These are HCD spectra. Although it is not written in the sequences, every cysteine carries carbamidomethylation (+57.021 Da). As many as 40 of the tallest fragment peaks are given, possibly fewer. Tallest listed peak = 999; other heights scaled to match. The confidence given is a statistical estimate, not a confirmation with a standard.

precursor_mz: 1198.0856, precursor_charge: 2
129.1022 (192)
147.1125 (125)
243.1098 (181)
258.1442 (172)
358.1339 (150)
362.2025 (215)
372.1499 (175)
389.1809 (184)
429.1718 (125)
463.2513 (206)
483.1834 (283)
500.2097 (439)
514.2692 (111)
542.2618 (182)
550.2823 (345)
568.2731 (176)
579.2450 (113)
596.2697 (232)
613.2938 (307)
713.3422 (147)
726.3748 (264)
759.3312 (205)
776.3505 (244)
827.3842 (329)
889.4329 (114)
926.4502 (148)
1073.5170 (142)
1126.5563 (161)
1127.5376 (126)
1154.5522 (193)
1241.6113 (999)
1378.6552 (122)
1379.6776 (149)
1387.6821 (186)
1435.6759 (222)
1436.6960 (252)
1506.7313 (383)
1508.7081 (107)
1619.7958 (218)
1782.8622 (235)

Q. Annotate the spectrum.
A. 129.1022 [y1-H2O] | 147.1125 [y1] | 243.1098 [internal NQ] | 258.1442 [y2-NH3] | 358.1339 [internal DNQ] | 362.2025 [y3] | 372.1499 [b4] | 429.1718 [internal ADNQ] | 463.2513 [y4] | 483.1834 [b5-NH3] | 500.2097 [b5] | 550.2823 [y5] | 596.2697 [b6-NH3] | 613.2938 [b6] | 713.3422 [y6] | 759.3312 [b7-NH3] | 776.3505 [b7] | 827.3842 [y7] | 889.4329 [b8] | 926.4502 [y8] | 1073.5170 [y9] | 1126.5563 [y10-H2O] | 1127.5376 [y10-NH3] | 1154.5522 [b11] | 1241.6113 [y11] | 1378.6552 [y12] | 1435.6759 [y13] | 1506.7313 [y14] | 1619.7958 [y15] | 1782.8622 [y16]

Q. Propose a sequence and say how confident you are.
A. AADNQIYIAGHPAFVNYSTSQK 99%

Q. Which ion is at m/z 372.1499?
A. Peak at m/z 372.1499, assigned b4: the first 4 residues (AADN), charge 1+.

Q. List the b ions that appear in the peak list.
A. b4, b5, b6, b7, b8 and b11.

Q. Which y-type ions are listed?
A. y1, y3, y4, y5, y6, y7, y8, y9, y11, y12, y13, y14, y15 and y16.

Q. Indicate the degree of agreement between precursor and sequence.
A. The mass error is -1.6 ppm, as the calculated m/z is 1198.0875.